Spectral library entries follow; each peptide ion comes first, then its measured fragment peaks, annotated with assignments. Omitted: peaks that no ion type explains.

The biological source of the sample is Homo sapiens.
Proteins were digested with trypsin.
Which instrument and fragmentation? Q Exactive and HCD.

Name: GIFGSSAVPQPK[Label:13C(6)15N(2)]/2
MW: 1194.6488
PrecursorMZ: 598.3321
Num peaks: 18
120.081 100 immonium F
137.116 4 y1-H2O
143.118 57 a2
171.113 15 b2
177.103 8 int FG-CO
205.097 27 int FG
226.119 19 int PQ
252.181 53 y2
292.131 5 int FGS
325.187 16 int VPQ
477.292 83 y4
504.274 6 y10-H2O 2+
576.360 19 y5
647.394 14 y6
734.424 16 y7
821.464 21 y8
878.484 47 y9
1025.550 20 y10
How sure: high

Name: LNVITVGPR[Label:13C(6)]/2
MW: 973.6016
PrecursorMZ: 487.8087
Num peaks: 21
173.129 5 int TV-CO
181.139 7 y1
183.113 22 int TV-H2O
186.123 8 int NV-CO
200.140 12 a2
201.123 5 int TV
211.108 20 b2-NH3
214.120 6 int NV
228.134 100 b2
261.165 11 y2-NH3
278.193 5 y2
310.176 5 b3-NH3
318.186 15 y3-NH3
327.202 24 b3
335.213 17 y3
434.282 15 y4
518.302 4 y5-NH3
535.330 78 y5
648.414 89 y6
747.483 69 y7
861.529 23 y8
How sure: high

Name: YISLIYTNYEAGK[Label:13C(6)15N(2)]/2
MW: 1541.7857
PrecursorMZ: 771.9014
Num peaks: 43
136.076 87 immonium Y
137.117 3 y1-H2O
155.127 2 y1
173.129 11 int IS-CO
199.181 3 int LI-CO
201.124 15 int IS
212.149 7 y2
216.098 3 int TN
227.176 1 int LI
249.160 100 a2
265.119 1 int YT
277.155 39 b2
278.113 3 int NY
283.186 13 y3
296.197 6 int ISL-H2O
314.208 14 int ISL
346.176 29 b3-H2O
364.187 24 b3
379.161 5 int YTN
394.218 3 y4-H2O
407.159 3 int NYE
412.229 10 y4
427.292 1 int ISLI
449.277 5 a4
459.261 19 b4-H2O
477.273 9 b4
508.206 3 int TNYE
542.224 2 int YTNY
562.356 2 a5
575.292 9 y5
590.354 2 b5
672.307 2 y6-NH3
689.335 12 y6
790.384 23 y7
935.443 3 y8-H2O
936.424 3 y8-NH3
953.447 61 y8
1048.511 1 y9-H2O
1049.502 2 y9-NH3
1066.529 28 y9
1179.615 8 y10
1249.621 3 y11-NH3
1266.648 41 y11
How sure: high

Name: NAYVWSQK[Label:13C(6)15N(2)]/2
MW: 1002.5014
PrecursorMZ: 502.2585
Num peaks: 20
101.072 32 immonium Q
136.076 84 immonium Y
137.117 19 y1-H2O
155.127 23 y1
158.093 100 a2
159.092 28 immonium W
186.088 41 b2
216.099 8 int SQ
265.177 8 y2-H2O
266.160 22 y2-NH3
283.187 13 y2
332.125 6 b3-NH3
349.152 33 b3
370.219 48 y3
402.179 6 int WSQ
539.275 10 y4-NH3
556.298 64 y4
617.268 7 b5-NH3
655.366 43 y5
818.431 44 y6
How sure: high

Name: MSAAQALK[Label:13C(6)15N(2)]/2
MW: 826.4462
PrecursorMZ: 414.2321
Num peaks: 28
101.072 8 immonium Q
104.053 100 immonium M
115.087 3 int AA-CO
131.082 5 int SA-CO
137.117 12 y1-H2O
143.082 6 int AA
155.128 14 y1
159.077 5 int SA
191.085 35 a2
200.103 10 int AQ
201.070 5 b2-H2O
212.104 2 int SAA-H2O
219.080 13 b2
230.114 3 int SAA
268.212 11 y2
271.141 17 int AAQ
272.107 7 b3-H2O
313.188 3 int QAL
339.248 15 y3
342.177 11 int AAQA
358.172 6 int SAAQ
449.298 3 y4-H2O
450.284 5 y4-NH3
467.310 8 y4
538.346 18 y5
609.382 37 y6
678.398 3 y7-H2O
696.414 75 y7
How sure: high